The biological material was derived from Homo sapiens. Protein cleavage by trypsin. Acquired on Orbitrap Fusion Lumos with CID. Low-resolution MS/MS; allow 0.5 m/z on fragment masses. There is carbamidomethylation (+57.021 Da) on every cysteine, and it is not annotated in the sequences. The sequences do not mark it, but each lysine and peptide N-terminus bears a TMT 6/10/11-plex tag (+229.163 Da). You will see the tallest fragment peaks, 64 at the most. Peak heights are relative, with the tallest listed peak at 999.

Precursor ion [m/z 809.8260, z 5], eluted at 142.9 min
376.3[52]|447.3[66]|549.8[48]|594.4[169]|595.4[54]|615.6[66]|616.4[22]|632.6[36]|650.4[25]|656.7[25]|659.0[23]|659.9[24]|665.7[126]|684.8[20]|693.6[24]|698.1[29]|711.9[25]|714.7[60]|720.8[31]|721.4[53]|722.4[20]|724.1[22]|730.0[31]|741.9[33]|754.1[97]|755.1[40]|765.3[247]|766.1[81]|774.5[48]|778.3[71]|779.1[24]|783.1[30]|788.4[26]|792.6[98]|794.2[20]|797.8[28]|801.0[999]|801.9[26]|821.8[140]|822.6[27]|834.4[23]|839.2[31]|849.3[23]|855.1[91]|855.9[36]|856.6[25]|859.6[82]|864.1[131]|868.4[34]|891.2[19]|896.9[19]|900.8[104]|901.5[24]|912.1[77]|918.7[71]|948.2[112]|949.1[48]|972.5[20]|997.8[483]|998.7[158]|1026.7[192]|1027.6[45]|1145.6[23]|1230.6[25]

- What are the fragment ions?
  y1 +K	376.3
y2 +A	447.3
y3 +F	594.4
y4 +V	693.6
y12^2	792.6
y17^2	1026.7
b9^2	754.1
b13^2	948.2
b14^2 +V	997.8
y3 isotope	595.4

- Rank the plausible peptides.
  1. KVPGFVCFISADDVPGSNITGICNDETVFAK 98%

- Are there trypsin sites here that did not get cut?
  It contains 1, located after K1.